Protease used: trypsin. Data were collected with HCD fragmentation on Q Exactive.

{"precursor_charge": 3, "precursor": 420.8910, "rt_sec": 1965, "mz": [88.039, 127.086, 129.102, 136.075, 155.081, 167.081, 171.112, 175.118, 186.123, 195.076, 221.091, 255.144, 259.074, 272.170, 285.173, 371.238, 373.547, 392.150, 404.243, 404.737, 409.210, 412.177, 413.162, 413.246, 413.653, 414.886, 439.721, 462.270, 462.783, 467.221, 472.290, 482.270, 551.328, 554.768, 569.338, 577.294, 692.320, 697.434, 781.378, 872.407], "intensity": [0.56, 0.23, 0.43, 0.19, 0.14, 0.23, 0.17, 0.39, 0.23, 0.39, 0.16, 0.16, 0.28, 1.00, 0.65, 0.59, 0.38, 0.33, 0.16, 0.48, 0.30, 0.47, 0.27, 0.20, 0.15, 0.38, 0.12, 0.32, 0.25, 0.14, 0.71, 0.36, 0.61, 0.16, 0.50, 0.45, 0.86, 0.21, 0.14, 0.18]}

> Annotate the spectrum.
  175.118 y1+ +R
  272.170 y2+ +P
  371.238 y3+ +V
  472.290 y4+ +T
  569.338 y5+ +P
  285.173 y5++
  186.123 b2+ +KG
  462.270 b4+ +YL
  577.294 b5+ +D
  692.320 b6+ +D
  255.144 y2-NH3+
  551.328 y5-H2O+
  781.378 y7-H2O+
  872.407 b8-H2O+
  414.886 precursor-H2O+++
  221.091 internal GY
  88.039 immonium D
  136.075 immonium Y

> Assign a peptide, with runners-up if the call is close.
  KGYLDDPTVPR: 0.99

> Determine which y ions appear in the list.
y1, y2, y3, y4 and y5.

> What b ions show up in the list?
b2, b4, b5 and b6.

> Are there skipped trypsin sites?
1 altogether: after K1.